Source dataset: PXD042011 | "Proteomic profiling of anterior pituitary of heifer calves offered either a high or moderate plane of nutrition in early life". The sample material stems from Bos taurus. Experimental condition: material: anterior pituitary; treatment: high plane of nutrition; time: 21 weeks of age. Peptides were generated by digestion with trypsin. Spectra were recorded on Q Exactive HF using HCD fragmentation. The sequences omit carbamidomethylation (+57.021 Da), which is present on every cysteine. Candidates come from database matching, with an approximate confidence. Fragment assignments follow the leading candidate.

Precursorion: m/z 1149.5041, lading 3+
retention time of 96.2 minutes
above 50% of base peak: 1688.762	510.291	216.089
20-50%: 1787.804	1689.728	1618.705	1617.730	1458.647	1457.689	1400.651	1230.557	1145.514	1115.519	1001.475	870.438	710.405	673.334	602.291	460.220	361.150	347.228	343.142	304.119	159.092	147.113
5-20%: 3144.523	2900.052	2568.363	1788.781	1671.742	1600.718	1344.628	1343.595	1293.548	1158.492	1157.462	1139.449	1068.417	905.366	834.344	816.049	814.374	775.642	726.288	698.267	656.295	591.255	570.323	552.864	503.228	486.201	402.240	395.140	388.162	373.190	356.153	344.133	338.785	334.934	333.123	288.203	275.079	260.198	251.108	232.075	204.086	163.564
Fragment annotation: 147.113 -> y1+ +K, 260.198 -> y2+ +L, 347.228 -> y3+ +S, 510.291 -> y4+ +Y, 710.405 -> y6+ +SI, 870.438 -> y7+ +C, 1001.475 -> y8+ +M, 1115.519 -> y9+ +N, 1230.557 -> y10+ +D, 1400.651 -> y12+ +GL, 1457.689 -> y13+ +G, 1617.730 -> y14+ +C, 1688.762 -> y15+ +A, 1787.804 -> y16+ +V, 1145.514 -> y21++, 361.150 -> b3+ +SSW, 460.220 -> b4+ +V, 591.255 -> b5+ +M, 1157.462 -> b10+, 1671.742 -> y15-NH3+, 343.142 -> b3-H2O+, 905.366 -> b8-H2O+, 1068.417 -> b9-H2O+, 1139.449 -> b10-H2O+, 232.075 -> int CA, 275.079 -> int CGG, 333.123 -> int TCA, 388.162 -> int VACG, 395.140 -> int CAY, 503.228 -> int PSGNF, 602.291 -> int PSGNFV, 159.092 -> imm W
Match: SSWVMTCAYAPSGNFVACGGLDNMCSIYSLK
Assignment confidence: very high
Modifications: only the fixed ones | Chemical formula: C148H224N38O47S5 | Calculated mass: 3445.4910 Da | Precursor error: -0.1 ppm | Explained intensity: 58% | Cleavages seen: 18 of 30 | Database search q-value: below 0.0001 | Neutral mass: 3445.490 Da